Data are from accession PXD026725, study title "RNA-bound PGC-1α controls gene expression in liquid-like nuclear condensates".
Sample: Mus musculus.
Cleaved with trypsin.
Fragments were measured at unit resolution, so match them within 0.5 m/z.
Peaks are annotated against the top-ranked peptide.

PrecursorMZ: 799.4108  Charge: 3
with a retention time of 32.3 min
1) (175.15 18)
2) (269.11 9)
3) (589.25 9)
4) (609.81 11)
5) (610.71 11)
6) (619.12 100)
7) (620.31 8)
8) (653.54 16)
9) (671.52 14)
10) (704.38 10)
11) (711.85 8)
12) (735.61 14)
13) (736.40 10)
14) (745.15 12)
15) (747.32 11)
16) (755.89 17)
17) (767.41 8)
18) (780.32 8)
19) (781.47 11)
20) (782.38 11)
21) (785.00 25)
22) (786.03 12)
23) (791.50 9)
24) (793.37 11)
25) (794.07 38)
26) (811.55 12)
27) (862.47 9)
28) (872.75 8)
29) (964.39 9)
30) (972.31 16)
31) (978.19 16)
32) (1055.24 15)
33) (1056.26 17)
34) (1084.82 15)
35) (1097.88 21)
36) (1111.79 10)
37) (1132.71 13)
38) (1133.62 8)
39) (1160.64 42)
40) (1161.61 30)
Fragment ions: {"y1 +R": 175.15, "y7": 653.54, "y9 +GT": 811.55, "y13^2+": 619.12, "y15^2+ +GE": 711.85, "b4": 269.11, "b14": 1160.64, "b20^2+": 872.75, "b23^2+ +PGG": 978.19, "b25^2+ +PG": 1055.24, "b26^2+ +I": 1111.79, "b9 or y16^2+": 747.32, "y25-H2O^2+ or a14": 1132.71, "b14 iso1": 1161.61}
Sequence: GGPGPAGPRGVAGEPGRDGTPGGPGIR (high)
Mods: none; Elemental formula: C100H162N36O33; Monoisotopic mass: 2395.2105 Da; Backbone bonds with an ion: 8 of 26; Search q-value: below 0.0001; Protein: Collagen alpha-1(III) chain (Col3a1, P08121); Residues: 509-535; Organism: Mus musculus; Residues whose order the peaks leave open: G1-G4, P5-A12, G13-E14, P15-D18, G19-T20, P21-G23, P24-G25